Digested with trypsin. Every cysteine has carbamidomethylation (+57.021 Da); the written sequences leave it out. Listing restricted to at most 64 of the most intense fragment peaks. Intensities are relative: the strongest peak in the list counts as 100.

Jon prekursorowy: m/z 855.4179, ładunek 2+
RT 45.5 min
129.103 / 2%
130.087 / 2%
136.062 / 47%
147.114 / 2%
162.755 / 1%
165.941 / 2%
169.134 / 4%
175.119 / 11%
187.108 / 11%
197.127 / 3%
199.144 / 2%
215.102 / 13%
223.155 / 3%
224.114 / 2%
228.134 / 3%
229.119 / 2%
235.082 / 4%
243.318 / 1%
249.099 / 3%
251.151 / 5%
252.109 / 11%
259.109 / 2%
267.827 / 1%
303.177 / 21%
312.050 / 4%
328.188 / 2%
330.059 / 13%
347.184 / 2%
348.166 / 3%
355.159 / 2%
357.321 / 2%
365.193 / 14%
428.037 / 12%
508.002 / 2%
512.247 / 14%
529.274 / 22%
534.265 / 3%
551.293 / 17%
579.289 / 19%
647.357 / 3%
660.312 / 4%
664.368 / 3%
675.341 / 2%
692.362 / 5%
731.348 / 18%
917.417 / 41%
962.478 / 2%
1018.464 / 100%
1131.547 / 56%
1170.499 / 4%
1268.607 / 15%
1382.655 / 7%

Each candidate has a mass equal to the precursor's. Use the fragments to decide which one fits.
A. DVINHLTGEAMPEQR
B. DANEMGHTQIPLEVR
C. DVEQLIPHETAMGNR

The answer is A. How many b and y ions does each candidate match? 13 for A, 1 for B and 2 for C.

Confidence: high
Ions assigned:
1018.464 y9
1131.547 y10
917.417 y8
529.274 y4
303.177 y2
579.289 b5
731.348 y6
551.293 a5
1268.607 y11
512.247 y4-NH3
365.193 internal INH
215.102 b2
187.108 a2
252.109 internal NH
175.119 y1
1382.655 y12
251.151 internal HL
660.312 y5
228.134 internal IN
223.155 internal HL-CO
224.114 internal NH-CO
675.341 b6-NH3
355.159 internal PEQ
328.188 b3